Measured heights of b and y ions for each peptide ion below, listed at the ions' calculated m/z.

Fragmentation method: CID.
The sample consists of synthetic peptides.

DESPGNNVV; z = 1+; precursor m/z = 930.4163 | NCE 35
599.315[100.0] y6;
600.226[8.0] b6;
686.347[36.0] y7;
714.269[9.0] b7;
813.337[77.0] b8;
815.389[22.0] y8

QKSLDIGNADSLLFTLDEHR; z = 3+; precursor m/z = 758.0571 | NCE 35
312.178[7.7] y2;
335.169[2.6] y5++;
344.193[2.6] b3;
385.693[5.1] y6++;
428.730[2.6] b8++;
441.220[11.5] y3;
457.277[1.3] b4;
459.227[11.5] y7++;
515.769[5.1] y8++;
556.247[41.0] y4;
565.278[1.3] b11++;
572.304[6.4] b5;
615.828[12.8] y10++;
621.820[2.6] b12++;
669.331[42.3] y5;
673.341[12.8] y11++;
678.362[10.3] b13++;
685.388[6.4] b6;
708.859[11.5] y12++;
742.409[2.6] b7;
751.896[17.9] b14++;
765.881[3.8] y13++;
770.379[33.3] y6;
794.392[64.1] y14++;
802.420[3.8] b15++;
850.934[100.0] y15++;
856.452[3.8] b8;
858.962[1.3] b16++;
908.447[37.2] y16++;
916.475[3.8] b17++;
917.448[55.1] y7;
927.489[39.7] b9;
964.989[9.0] y17++;
980.997[3.8] b18++;
1008.505[80.8] y18++;
1030.532[17.9] y8;
1042.516[2.6] b10;
1049.526[5.1] b19++;
1072.553[3.8] y19++;
1143.616[1.3] y9;
1230.648[2.6] y10;
1355.717[2.6] b13

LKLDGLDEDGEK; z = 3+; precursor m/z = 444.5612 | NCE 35
147.113[4.0] y1;
242.186[12.0] b2;
289.127[4.0] y5++;
320.705[28.0] b6++;
333.177[20.0] y3;
346.640[43.0] y6++;
355.270[3.0] b3;
378.219[39.0] b7++;
403.182[4.0] y7++;
431.693[4.0] y8++;
448.204[6.0] y4;
470.297[14.0] b4;
489.207[2.0] y9++;
500.253[14.0] b9++;
527.319[18.0] b5;
528.764[6.0] b10++;
545.749[17.0] y10++;
577.246[41.0] y5;
593.285[4.0] b11++;
609.796[20.0] y11++;
640.403[32.0] b6;
692.273[100.0] y6;
755.430[7.0] b7;
862.379[1.0] y8

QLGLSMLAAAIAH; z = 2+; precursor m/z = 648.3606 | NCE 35
227.114[9.0] y2;
242.150[9.0] b2;
299.171[6.0] b3;
340.198[18.0] y3;
411.235[23.0] y4;
412.255[15.0] b4;
482.272[61.0] y5;
499.287[6.0] b5;
527.789[2.0] y11++;
553.309[65.0] y6;
584.331[3.0] y12++;
630.328[28.0] b6;
666.393[47.0] y7;
743.412[8.0] b7;
797.434[68.0] y8;
814.449[7.0] b8;
884.466[100.0] y9;
885.486[48.0] b9;
956.523[7.0] b10;
997.550[6.0] y10;
1054.571[47.0] y11;
1069.607[4.0] b11;
1140.645[5.0] b12

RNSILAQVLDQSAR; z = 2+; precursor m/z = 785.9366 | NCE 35
333.188[1.0] y3;
358.183[2.0] b3;
441.761[16.0] b8++;
458.746[51.0] y8++;
461.247[66.0] y4;
471.267[2.0] b4;
494.265[2.0] y9++;
498.303[4.0] b9++;
555.817[2.0] b10++;
576.274[4.0] y5;
584.352[6.0] b5;
607.349[1.0] y11++;
619.846[2.0] b11++;
650.865[3.0] y12++;
655.389[8.0] b6;
663.362[2.0] b12++;
689.358[5.0] y6;
698.881[1.0] b13++;
882.516[8.0] b8;
916.485[3.0] y8;
987.522[7.0] y9;
995.600[10.0] b9;
1100.606[6.0] y10;
1110.627[100.0] b10;
1213.690[2.0] y11;
1238.685[3.0] b11;
1300.722[5.0] y12;
1325.717[2.0] b12;
1396.754[6.0] b13;
1414.765[10.0] y13

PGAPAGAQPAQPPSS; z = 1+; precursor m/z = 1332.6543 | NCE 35
387.187[3.0] y4;
451.230[1.0] b6;
522.267[4.0] b7;
650.326[20.0] b8;
683.336[11.0] y7;
747.378[2.0] b9;
811.394[1.0] y8;
818.416[13.0] b10;
946.474[100.0] b11;
1043.527[5.0] b12;
1107.543[14.0] y12;
1140.580[1.0] b13;
1178.580[4.0] y13;
1227.612[11.0] b14

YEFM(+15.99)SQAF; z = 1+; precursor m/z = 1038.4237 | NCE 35
440.182[8.0] b3;
452.214[3.0] y4;
587.217[18.0] b4;
599.249[5.0] y5;
674.249[9.0] b5;
746.318[24.0] y6;
802.308[48.0] b6;
873.345[100.0] b7

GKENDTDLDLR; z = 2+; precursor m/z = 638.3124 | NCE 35
186.124[9.2] b2;
288.203[96.9] y2;
315.166[16.3] b3;
316.174[2.0] y5++;
366.698[2.0] y6++;
403.230[28.6] y3;
424.211[2.0] y7++;
429.209[6.1] b4;
437.201[1.0] b8++;
481.233[3.1] y8++;
494.715[2.0] b9++;
516.314[70.4] y4;
544.236[47.9] b5;
545.754[11.2] y9++;
551.257[1.0] b10++;
609.802[29.6] y10++;
631.341[36.7] y5;
645.284[2.0] b6;
732.389[100.0] y6;
760.311[44.9] b7;
847.416[35.7] y7;
873.395[11.2] b8;
961.458[80.6] y8;
988.422[90.8] b9;
1090.501[100.0] y9;
1101.506[9.2] b10

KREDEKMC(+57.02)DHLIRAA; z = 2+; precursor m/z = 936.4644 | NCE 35
285.203[1.0] b2;
317.193[1.0] y3;
414.246[2.0] b3;
430.277[2.0] y4;
529.273[17.0] b4;
543.361[2.0] y5;
658.315[8.0] b5;
672.332[1.0] y11++;
680.420[100.0] y6;
721.829[2.0] b11++;
729.845[1.0] y12++;
778.371[7.0] b12++;
786.410[5.0] b6;
795.447[5.0] y7;
856.422[12.0] b13++;
872.417[17.0] y14++;
891.941[35.0] b14++;
917.451[9.0] b7;
955.478[2.0] y8;
1077.482[1.0] b8;
1086.518[4.0] y9;
1192.509[87.0] b9;
1214.613[10.0] y10;
1329.567[1.0] b10;
1343.656[18.0] y11;
1458.683[2.0] y12;
1587.725[3.0] y13